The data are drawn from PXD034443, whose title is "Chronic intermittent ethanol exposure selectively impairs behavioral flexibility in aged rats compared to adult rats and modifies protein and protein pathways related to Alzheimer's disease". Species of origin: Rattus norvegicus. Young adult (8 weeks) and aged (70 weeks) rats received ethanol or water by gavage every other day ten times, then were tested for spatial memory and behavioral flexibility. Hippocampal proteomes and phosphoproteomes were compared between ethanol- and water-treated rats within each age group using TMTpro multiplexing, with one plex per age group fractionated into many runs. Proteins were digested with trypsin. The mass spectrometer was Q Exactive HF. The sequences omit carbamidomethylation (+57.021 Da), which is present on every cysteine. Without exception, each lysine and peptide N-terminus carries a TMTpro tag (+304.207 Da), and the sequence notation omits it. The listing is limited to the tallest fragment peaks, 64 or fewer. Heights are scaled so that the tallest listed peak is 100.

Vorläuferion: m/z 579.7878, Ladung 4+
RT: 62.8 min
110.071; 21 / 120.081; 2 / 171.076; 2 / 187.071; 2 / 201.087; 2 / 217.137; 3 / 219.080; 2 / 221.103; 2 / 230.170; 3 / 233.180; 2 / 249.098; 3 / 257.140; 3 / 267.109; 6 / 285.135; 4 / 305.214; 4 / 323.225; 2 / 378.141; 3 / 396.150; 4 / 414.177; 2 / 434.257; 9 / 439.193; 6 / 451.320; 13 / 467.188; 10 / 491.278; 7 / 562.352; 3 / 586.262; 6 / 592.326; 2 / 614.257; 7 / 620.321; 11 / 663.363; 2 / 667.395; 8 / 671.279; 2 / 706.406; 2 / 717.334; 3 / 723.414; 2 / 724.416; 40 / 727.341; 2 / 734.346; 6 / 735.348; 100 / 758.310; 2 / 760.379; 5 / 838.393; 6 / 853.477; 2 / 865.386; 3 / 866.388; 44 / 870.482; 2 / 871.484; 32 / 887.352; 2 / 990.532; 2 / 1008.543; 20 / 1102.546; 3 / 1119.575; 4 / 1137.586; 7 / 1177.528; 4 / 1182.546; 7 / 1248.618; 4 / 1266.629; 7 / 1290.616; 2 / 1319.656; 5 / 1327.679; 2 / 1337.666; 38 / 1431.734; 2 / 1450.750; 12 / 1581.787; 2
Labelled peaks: y1 (451.320), y3 (667.395), y4 (724.416), y5 (871.484), y6 (1008.543), y7 (1137.586), y8 (1266.629), y9 (1337.666), y10 (1450.750), y11 (1581.787), b1 (434.257), b2 (491.278), b3 (620.321), b4 (735.348), b5 (866.388), y2-H2O (562.352), y4-H2O (706.406), y5-H2O (853.477), y6-H2O (990.532), y7-H2O (1119.575), y8-H2O (1248.618), y9-H2O (1319.656), b4-H2O (717.334), a3 (592.326), a5 (838.393), int(GE) (187.071), int(AE) (201.087), int(EH-H2O) (249.098), int(HF-CO) (257.140), int(EH) (267.109), int(HF) (285.135), int(EEH-H2O) (378.141), int(EEH) (396.150), int(EHF) (414.177), int(AEEH) (467.188), H immonium (110.071), F immonium (120.081), whole tag (305.214)
Assignment: EGEDMIAEEHFGSEK
Confidence: confident, 99%
Modified residues: only the fixed ones
Formula: C87[13C]14H156N20[15N]4O35S
Share of listed intensity explained: 85%
Cleavages seen: 13 of 14
Protein match: Spectrin beta chain (Sptbn1, A6JQC5)
Location: 700-714
Organism: Rattus norvegicus
Order taken from the database: S13-E14